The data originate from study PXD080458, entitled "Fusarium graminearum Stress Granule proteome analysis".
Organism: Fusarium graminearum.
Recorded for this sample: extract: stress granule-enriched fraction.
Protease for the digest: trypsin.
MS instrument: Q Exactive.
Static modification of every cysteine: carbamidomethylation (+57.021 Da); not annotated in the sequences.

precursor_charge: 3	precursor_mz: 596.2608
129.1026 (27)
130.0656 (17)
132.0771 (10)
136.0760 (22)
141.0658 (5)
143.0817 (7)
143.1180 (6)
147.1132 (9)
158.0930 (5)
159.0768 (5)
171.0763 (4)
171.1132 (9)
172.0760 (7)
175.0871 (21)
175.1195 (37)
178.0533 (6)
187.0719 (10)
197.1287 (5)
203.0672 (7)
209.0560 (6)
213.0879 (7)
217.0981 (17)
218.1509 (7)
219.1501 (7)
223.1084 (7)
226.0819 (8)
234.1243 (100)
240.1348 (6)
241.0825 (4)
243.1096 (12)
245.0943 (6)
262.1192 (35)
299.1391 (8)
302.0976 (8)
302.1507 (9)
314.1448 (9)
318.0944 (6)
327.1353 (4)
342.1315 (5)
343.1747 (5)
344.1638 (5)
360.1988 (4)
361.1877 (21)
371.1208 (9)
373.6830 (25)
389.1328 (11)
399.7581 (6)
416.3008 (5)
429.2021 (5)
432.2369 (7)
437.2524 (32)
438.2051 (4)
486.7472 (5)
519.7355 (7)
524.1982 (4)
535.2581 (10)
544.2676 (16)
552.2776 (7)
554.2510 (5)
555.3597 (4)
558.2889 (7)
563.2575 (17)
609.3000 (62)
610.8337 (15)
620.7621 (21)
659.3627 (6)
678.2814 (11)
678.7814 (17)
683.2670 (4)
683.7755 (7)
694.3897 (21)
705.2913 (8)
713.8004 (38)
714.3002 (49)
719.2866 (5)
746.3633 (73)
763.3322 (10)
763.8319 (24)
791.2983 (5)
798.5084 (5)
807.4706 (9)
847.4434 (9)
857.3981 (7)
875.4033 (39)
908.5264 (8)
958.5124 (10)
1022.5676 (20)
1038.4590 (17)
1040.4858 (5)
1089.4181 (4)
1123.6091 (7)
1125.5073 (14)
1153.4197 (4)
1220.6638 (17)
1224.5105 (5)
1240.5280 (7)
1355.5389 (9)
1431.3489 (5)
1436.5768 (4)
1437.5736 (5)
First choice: NFVADDSYEHGDYVR
Assignment confidence: 99%
Not ruled out: nothing close
Mods: none
Theoretical neutral mass: 1785.7594 Da
Mass error: +0.6 ppm
Cleavages seen: 12 of 14
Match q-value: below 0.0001
Protein match: Uncharacterized protein (FUG_LOCUS474708, A0A2H3H1H2)
Location: 266-280
Organism: Gibberella zeae
Measured neutral mass: 1785.761 Da
Order taken from the database: N1-F2, Y13-V14
Labelled peaks: 136.0760 is imm Y; 143.1180 is VA-CO internal; 158.0930 is y1-NH3; 159.0768 is AD-CO internal; 171.1132 is VA internal; 175.1195 is y1; 187.0719 is AD internal; 203.0672 is DS internal; 234.1243 is a2; 245.0943 is b2-NH3; 262.1192 is b2; 302.0976 is ADD internal; 318.0944 is DDS internal; 343.1747 is b3-H2O; 344.1638 is b3-NH3; 361.1877 is b3; 373.6830 is y6(2+); 389.1328 is ADDS internal; 429.2021 is y7-H2O(2+); 437.2524 is y3; 438.2051 is y7(2+); 519.7355 is y8(2+); 535.2581 is y4-NH3; 552.2776 is y4; 554.2510 is y9-H2O(2+); 563.2575 is y9(2+); 609.3000 is y5; 620.7621 is y10(2+); 678.2814 is y11(2+); 678.7814 is y11(2+)+i; 705.2913 is y12-NH3(2+); 713.8004 is y12(2+); 714.3002 is y12(2+)+i; 746.3633 is y6; 763.3322 is y13(2+); 857.3981 is y7-H2O; 875.4033 is y7; 1038.4590 is y8; 1125.5073 is y9; 1240.5280 is y10